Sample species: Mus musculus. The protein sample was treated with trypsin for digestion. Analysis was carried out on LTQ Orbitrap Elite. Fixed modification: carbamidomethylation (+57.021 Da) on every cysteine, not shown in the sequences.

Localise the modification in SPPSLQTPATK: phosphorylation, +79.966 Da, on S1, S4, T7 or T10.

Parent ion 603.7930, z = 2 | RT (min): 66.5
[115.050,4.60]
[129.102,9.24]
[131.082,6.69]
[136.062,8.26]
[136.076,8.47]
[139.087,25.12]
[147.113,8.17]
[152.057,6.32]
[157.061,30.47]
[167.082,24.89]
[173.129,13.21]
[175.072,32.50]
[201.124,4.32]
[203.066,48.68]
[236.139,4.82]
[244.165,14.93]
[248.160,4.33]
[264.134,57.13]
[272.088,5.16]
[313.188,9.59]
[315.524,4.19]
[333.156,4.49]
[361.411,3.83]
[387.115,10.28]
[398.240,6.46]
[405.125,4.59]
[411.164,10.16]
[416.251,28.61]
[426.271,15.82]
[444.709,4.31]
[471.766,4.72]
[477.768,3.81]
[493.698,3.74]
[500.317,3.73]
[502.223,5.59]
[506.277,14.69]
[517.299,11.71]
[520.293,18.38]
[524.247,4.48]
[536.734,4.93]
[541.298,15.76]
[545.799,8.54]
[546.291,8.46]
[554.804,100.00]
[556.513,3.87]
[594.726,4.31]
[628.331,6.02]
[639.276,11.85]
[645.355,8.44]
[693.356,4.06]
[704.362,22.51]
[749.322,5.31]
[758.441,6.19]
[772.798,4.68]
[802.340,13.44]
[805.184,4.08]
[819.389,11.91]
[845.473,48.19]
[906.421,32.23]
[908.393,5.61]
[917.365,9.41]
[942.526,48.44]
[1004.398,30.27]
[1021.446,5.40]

The site is S1: S(+79.97)PPSLQTPATK. The assignment to S1 agrees with y10^2 at 520.293, y8 at 845.473 and y9 at 942.526, while the assignment to S4 does not. y10^2 at 520.293, y8 at 845.473 and y9 at 942.526 can be explained by S1 but not by T7. Take y4 at 416.251, y8 at 845.473 and y9 at 942.526: this evidence fits S1 and not T10.

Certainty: firm, 99%
Peak assignments:
129.102 y1-18
147.113 y1
167.082 b2-98
173.129 int SL-28
201.124 int SL
248.160 y2
264.134 b3-98
398.240 y4-18
416.251 y4
471.766 y9^2
517.299 y5
520.293 y10^2
554.804 p-98^2
628.331 y6-17
645.355 y6
693.356 b7-98
758.441 y7
845.473 y8
942.526 y9